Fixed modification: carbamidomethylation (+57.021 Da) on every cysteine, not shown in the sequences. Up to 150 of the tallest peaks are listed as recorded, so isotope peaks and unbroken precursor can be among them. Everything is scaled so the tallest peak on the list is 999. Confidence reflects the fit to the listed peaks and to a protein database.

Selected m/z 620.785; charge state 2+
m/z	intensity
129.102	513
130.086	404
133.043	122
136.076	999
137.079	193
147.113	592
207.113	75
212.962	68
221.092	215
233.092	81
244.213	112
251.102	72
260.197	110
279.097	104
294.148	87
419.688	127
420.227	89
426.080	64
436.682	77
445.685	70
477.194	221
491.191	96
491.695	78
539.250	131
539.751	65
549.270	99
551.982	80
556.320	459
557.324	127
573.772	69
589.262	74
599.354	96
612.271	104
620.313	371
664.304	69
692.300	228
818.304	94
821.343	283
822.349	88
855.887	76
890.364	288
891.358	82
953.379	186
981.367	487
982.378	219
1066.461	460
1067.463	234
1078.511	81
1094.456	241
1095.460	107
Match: YGAERDECIK [99%]
Explained intensity: 68% | Bonds covered: 6 of 9 | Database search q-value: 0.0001 | From protein: Sulfate adenylyltransferase (AS, O76156) | Protein positions: 24-33 | Species: Entamoeba histolytica | Residues whose order the peaks leave open: A3-D6
Fragment assignments: 136.076 is Imm-Y, 147.113 is y1, 129.102 is y1-H2O, 981.367 is b8, 1066.461 is a9, 130.086 is y1-NH3, 821.343 is b7, 1094.456 is b9, 1067.463 is a9 isotope, 692.300 is b6, 982.378 is b8 isotope, 221.092 is b2, 137.079 is Imm-Y isotope, 953.379 is a8, 539.250 is y9 2+, 133.043 is Imm-C(cam), 260.197 is y2, 1095.460 is b9 isotope, 612.271 is prec-NH3 2+, 549.270 is y4, 491.191 is b8 2+, 420.227 is y3, 822.349 is b7 isotope, 491.695 is b8 2+ isotope, 664.304 is a6, 539.751 is y9 2+ isotope

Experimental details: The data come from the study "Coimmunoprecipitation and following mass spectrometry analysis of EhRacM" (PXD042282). Derived from Entamoeba histolytica HM-1:IMSS. Protease: trypsin. Instrument = Orbitrap Fusion Lumos.